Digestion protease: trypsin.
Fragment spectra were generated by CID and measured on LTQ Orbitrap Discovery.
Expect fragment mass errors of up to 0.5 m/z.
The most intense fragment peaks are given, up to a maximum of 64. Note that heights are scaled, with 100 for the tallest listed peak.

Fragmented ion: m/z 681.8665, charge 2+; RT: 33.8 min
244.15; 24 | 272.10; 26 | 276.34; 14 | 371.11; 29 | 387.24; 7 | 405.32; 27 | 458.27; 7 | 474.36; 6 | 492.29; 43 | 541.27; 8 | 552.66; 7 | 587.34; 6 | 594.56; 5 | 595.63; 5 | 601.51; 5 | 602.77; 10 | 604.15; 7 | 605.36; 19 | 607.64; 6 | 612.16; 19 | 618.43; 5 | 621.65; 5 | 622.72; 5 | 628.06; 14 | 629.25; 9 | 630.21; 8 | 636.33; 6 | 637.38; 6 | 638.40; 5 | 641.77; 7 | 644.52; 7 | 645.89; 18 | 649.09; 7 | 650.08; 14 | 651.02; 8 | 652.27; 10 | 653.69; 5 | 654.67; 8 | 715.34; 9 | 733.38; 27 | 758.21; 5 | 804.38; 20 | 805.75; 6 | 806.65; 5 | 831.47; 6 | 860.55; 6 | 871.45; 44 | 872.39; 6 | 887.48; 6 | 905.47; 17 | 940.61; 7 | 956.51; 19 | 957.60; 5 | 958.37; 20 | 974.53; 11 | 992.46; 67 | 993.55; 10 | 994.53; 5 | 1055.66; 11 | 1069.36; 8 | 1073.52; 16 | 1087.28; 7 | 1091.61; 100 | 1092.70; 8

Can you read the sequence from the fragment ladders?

Precursor record: m/z 681.8665 | charge 2+ | neutral mass 1361.718 Da.

Take water plus a proton (19.018) as the start and read the y series from the C-terminus:
y2 276.34: +257.32 = perhaps A + W, or C(+57.02) + P, or E + K/Q, or R + T (order unknown)
y3 405.32: +128.98 = E
y4 492.29: +86.97 = S
y5 605.36: +113.07 = L/I
y6 733.38: +128.02 = K/Q
y7 804.38: +71.00 = A
y8 905.47: +101.09 = T
y9 992.46: +86.99 = S
y10 1091.61: +99.15 = V
Difference between MH+ and the last y ion: 271.12 = perhaps D + R (order unknown)

Beginning at a proton (1.007), read the b ions from the N-terminus:
b2 272.10: +271.09 = perhaps D + R (order unknown)
b3 371.11: +99.01 = V
b4 458.27: +87.16 = S
b? 871.45: +413.18 = an unresolved gap

These singly charged ions give only part of the sequence: {271.09}VSTA(K/Q)LSE{257.32}. Any L could be I.

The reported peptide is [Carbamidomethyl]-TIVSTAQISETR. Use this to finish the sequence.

The gap of 271.09 is [Carbamidomethyl]-TI, calculated 271.153.
The gap of 257.32 is TR, calculated 257.149.
Total: 1361.715 Da calculated, 1361.718 Da from the precursor.

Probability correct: 85%
Assigned peaks: 244.15 (a2); 272.10 (b2); 276.34 (y2); 371.11 (b3); 387.24 (y3-H2O); 405.32 (y3); 458.27 (b4); 492.29 (y4); 541.27 (b5-H2O); 587.34 (y5-H2O); 602.77 (y11^2); 605.36 (y5); 715.34 (y6-H2O); 733.38 (y6); 804.38 (y7); 871.45 (b8); 872.39 (b8+i); 887.48 (y8-H2O); 905.47 (y8); 940.61 (b9-H2O); 974.53 (y9-H2O); 992.46 (y9); 993.55 (y9+i); 1073.52 (y10-H2O); 1091.61 (y10); 1092.70 (y10+i)